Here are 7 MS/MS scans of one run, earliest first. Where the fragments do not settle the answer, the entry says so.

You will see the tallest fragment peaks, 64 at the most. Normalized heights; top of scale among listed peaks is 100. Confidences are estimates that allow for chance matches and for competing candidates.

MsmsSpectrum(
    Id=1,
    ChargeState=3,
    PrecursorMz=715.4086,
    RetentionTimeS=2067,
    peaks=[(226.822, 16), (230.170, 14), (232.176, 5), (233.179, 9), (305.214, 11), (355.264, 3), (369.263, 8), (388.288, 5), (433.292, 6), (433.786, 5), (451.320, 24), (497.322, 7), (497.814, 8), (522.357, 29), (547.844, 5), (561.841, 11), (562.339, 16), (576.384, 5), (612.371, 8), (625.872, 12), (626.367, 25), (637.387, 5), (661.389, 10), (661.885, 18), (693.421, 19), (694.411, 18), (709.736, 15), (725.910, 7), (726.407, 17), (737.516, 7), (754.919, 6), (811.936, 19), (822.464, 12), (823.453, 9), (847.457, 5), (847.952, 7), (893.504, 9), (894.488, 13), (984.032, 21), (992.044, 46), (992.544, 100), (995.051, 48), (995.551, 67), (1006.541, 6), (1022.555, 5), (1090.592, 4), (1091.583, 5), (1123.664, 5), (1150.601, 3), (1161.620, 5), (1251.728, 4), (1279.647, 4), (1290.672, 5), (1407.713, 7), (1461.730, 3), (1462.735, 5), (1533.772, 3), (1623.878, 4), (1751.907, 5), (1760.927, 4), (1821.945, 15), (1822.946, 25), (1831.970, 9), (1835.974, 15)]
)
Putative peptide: [TMTpro]-K[TMTpro]QQ[Deamidated]EQAEGNAK[TMTpro] (prob. 90%)
Modified residues: a TMTpro tag on the N-terminus, a TMTpro tag on K1, deamidation on Q3 and a TMTpro tag on K11; Formula: C73[13C]21H157N19[15N]6O30; From protein: Peptidyl-prolyl cis-trans isomerase (fkpA, Q6MK44); Taxon: Bdellovibrio bacteriovorus
Assignments: 451.320 y1, 522.357 y2, 693.421 y4, 822.464 y5, 893.504 y6, 1150.601 y8, 1279.647 y9, 1407.713 y10, 737.516 b1, 369.263 b1++, 433.292 b2++, 497.814 b3++, 1123.664 b4, 562.339 b4++, 1251.728 b5, 626.367 b5++, 661.885 b6++, 726.407 b7++, 754.919 b8++, 811.936 b9++, 847.457 b10++, 709.736 prec-NH3+++, 305.214 intact tag, 847.952 b10++ isotope

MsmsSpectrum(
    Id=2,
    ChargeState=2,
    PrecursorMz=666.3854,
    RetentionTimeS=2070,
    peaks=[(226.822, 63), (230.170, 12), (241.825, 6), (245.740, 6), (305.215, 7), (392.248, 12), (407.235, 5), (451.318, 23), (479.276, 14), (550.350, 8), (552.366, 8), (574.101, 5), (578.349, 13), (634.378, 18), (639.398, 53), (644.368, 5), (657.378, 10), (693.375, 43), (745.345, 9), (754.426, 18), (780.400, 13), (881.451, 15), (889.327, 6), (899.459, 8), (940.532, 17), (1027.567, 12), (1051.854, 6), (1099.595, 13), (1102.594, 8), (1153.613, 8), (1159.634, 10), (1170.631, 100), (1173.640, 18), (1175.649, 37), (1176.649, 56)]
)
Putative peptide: [TMTpro]-SSVDSTK[TMTpro] (prob. 99%)
Modified residues: a TMTpro tag on the N-terminus and a TMTpro tag on K7; Formula: C44[13C]14H100N10[15N]4O20; From protein: Alginate export domain-containing protein (Bd3348, Q6MI29); Taxon: Bdellovibrio bacteriovorus; Termini: one end was not made by the enzyme
Assignments: 451.318 y1, 552.366 y2, 639.398 y3, 754.426 y4, 940.532 y6, 392.248 b1, 479.276 b2, 578.349 b3, 693.375 b4, 780.400 b5, 881.451 b6, 550.350 a3, 657.378 prec-H2O++, 305.215 intact tag

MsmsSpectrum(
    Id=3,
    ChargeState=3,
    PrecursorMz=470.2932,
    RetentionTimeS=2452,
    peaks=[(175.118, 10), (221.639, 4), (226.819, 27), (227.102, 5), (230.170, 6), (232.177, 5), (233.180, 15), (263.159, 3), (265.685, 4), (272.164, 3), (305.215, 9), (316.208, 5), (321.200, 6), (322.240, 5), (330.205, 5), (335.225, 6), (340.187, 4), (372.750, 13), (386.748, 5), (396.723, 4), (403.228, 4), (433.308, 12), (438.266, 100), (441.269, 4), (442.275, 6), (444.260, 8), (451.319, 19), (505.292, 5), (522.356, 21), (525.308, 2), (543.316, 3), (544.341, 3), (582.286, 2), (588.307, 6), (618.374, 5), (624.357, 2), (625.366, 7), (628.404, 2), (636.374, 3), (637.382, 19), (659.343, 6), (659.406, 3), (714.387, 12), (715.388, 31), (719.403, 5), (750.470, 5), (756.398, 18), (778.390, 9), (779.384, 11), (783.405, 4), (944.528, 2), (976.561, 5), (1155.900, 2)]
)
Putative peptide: [TMTpro]-KPELDAK[TMTpro] (prob. 65%) / K[TMTpro]PELDAK[TMTpro] (prob. 25%)
The fragments leave the site open.
Assignments for the first candidate: 451.319 y1, 522.356 y2, 637.382 y3, 750.470 y4, 976.561 y6, 433.308 b1, 265.685 b2++, 659.406 b3, 330.205 b3++, 386.748 b4++, 444.260 b5++, 321.200 b3-H2O++, 340.187 internal PEL, 305.215 intact tag

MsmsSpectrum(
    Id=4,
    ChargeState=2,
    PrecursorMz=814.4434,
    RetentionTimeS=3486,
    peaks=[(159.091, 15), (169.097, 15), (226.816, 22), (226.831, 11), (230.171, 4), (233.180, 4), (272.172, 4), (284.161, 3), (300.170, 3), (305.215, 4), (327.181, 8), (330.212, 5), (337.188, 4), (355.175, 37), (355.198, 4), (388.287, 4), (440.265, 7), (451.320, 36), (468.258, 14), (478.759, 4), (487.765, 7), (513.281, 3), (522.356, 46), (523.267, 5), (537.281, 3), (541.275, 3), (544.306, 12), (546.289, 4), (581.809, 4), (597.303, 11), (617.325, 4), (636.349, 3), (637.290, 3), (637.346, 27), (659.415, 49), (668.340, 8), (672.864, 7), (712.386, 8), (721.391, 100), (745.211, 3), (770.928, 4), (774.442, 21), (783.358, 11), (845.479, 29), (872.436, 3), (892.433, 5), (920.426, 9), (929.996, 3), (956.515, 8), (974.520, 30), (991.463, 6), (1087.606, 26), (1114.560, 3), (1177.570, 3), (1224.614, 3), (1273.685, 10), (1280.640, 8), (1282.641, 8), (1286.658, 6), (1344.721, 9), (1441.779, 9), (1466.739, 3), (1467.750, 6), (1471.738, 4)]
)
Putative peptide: SVPAWLEADHAK[TMTpro] (prob. 99%)
Modified residues: a TMTpro tag on K12; Formula: C68[13C]7H115N17[15N]2O21; From protein: Small ribosomal subunit protein uS4A (rpsD1, Q6MJ35); Taxon: Bdellovibrio bacteriovorus
Assignments: 451.320 y1, 522.356 y2, 659.415 y3, 774.442 y4, 845.479 y5, 974.520 y6, 487.765 y6++, 1087.606 y7, 544.306 y7++, 1273.685 y8, 637.346 y8++, 1344.721 y9, 672.864 y9++, 1441.779 y10, 721.391 y10++, 770.928 y11++, 284.161 b3, 355.198 b4, 541.275 b5, 1177.570 b11, 956.515 y6-H2O, 478.759 y6-H2O++, 712.386 y10-H2O++, 169.097 b2-H2O, 337.188 b4-H2O, 523.267 b5-H2O, 636.349 b6-H2O, 513.281 a5, 300.170 internal WL, 355.175 internal PAW, 468.258 internal PAWL, 597.303 internal PAWLE, 668.340 internal PAWLEA, 159.091 imm(W), 305.215 intact tag

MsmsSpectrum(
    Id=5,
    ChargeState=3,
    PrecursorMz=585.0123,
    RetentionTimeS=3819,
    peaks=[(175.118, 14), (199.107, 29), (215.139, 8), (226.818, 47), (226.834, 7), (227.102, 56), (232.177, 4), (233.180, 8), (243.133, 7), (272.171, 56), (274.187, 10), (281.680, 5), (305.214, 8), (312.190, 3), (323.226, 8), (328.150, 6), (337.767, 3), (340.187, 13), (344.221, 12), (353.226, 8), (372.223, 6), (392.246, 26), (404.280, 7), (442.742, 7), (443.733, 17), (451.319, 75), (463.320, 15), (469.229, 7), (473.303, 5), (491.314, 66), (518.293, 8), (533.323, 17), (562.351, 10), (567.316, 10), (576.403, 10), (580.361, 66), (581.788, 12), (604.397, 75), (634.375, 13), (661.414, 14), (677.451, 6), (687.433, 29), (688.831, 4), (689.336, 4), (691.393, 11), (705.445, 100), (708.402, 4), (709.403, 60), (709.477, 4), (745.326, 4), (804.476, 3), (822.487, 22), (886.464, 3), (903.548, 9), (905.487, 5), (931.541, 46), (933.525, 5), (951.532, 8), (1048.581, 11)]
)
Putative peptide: [TMTpro]-SVITPEIEQ[Deamidated]K[TMTpro] (prob. 99%)
Modified residues: a TMTpro tag on the N-terminus, deamidation on Q9 and a TMTpro tag on K10; Formula: C66[13C]14H135N13[15N]4O25
Assignments: 451.319 y1, 580.361 y2, 709.403 y3, 822.487 y4, 951.532 y5, 1048.581 y6, 392.246 b1, 491.314 b2, 604.397 b3, 705.445 b4, 931.541 b6, 562.351 y2-H2O, 691.393 y3-H2O, 804.476 y4-H2O, 933.525 y5-H2O, 473.303 b2-H2O, 687.433 b4-H2O, 463.320 a2, 576.403 a3, 677.451 a4, 903.548 a6, 199.107 internal TP, 215.139 internal IT, 227.102 internal PE, 243.133 internal EI, 312.190 internal ITP, 328.150 internal TPE, 340.187 internal PEI, 469.229 internal PEIE, 305.214 intact tag

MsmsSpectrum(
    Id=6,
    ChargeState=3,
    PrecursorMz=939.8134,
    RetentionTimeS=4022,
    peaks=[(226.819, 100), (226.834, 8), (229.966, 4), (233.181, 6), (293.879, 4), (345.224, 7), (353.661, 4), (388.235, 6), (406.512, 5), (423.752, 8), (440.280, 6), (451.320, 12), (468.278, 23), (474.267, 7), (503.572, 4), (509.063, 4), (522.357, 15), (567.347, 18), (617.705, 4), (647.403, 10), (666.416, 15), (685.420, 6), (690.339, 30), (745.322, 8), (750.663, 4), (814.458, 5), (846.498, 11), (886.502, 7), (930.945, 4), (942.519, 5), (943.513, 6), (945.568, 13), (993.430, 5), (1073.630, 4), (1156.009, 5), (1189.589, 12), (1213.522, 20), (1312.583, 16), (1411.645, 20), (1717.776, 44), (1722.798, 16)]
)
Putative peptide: [TMTpro]-TLQQAVQSGEYSDYQEYAK[TMTpro] at M+1 (prob. 99%)
Modified residues: a TMTpro tag on the N-terminus and a TMTpro tag on K19; Formula: C112[13C]14H192N26[15N]4O42
Assignments: 451.320 y1, 522.357 y2, 685.420 y3, 814.458 y4, 942.519 y5, 647.403 b3, 846.498 b5, 945.568 b6, 1073.630 b7

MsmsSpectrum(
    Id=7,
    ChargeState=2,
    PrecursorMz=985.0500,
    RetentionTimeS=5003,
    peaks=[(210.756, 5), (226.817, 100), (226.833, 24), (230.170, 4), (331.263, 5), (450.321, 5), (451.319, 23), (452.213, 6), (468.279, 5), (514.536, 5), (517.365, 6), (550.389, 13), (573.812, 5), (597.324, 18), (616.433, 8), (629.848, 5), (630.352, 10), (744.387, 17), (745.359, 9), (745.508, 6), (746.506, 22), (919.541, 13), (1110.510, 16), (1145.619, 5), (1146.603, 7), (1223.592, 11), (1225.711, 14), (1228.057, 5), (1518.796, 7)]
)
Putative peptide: [TMTpro]-YEFPGD[Dehydrated]DIPVVK[TMTpro] (prob. 45%) / [TMTpro]-YEFPGDD[Dehydrated]IPVVK[TMTpro] (prob. 45%)
The fragments leave the site open.
From protein: Elongation factor Tu (tuf, Q6MJ00); Taxon: Bdellovibrio bacteriovorus
Assignments for the first candidate: 451.319 y1, 550.389 y2, 746.506 y4, 1225.711 y9, 468.279 b1, 597.324 b2, 744.387 b3, 1110.510 b7, 1223.592 b8, 1518.796 b11

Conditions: Cleaved with trypsin. MS/MS acquired on Orbitrap Fusion Lumos.